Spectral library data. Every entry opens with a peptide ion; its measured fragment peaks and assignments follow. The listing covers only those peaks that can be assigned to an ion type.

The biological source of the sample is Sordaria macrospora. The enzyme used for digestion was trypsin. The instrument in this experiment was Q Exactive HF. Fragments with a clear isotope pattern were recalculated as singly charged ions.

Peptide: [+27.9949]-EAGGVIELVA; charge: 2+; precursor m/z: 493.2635
72.08|929 "imm(V)"
84.05|19 "imm(E-H2O)"
86.10|484 "imm(L/I)"
90.06|213 "y1"
102.06|52 "imm(E)"
130.05|20 "a1"
158.04|25 "b1"
185.16|119 "internal VI-CO"
189.12|315 "y2"
201.09|34 "a2"
211.07|34 "b2-H2O"
213.16|132 "internal VI"
214.12|64 "internal GGV"
229.08|472 "b2"
243.13|331 "internal IE"
268.09|99 "b3-H2O"
270.18|20 "internal GVI"
285.16|23 "internal AGGV"
286.10|393 "b3"
325.12|82 "b4-H2O"
327.20|93 "internal GGVI"
342.20|94 "internal VIE"
343.12|993 "b4"
356.22|222 "internal IEL"
399.22|67 "internal GVIE"
414.20|134 "a5"
424.18|178 "b5-H2O"
442.19|1000 "b5"
537.26|110 "b6-H2O"
555.28|422 "b6"
666.31|228 "b7-H2O"
684.32|96 "b7"
Certainty: 0.90